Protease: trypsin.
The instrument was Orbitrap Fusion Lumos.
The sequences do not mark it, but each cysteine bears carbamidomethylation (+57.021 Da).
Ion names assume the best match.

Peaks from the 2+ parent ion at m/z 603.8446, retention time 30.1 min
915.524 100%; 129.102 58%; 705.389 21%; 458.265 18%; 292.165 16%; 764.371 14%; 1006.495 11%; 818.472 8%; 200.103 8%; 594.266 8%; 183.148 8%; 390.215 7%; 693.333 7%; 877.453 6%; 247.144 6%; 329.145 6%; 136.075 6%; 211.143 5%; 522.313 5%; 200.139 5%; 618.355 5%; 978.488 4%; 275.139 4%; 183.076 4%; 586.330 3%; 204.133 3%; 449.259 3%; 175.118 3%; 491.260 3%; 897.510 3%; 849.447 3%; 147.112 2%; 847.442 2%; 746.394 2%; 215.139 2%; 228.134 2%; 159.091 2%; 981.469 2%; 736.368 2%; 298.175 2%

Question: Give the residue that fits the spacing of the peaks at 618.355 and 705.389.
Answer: The difference is 87.034, which corresponds to serine (S), residue mass 87.032.

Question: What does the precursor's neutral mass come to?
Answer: First m/z − 1.00728, then × 2: 1205.675 Da.

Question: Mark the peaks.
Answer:
136.075,Imm-Y
175.118,y1
183.148,internal PL-CO
211.143,internal PL
275.139,b2-NH3
292.165,b2
298.175,internal PLS
449.259,y9-H2O^2
458.265,y9^2
522.313,y10^2
618.355,y6
705.389,y7
818.472,y8
897.510,y9-H2O
915.524,y9

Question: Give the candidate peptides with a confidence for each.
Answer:
* YKPLSSSAVVR (prob. 99%)

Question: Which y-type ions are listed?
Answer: y1, y6, y7, y8, y9 and y10.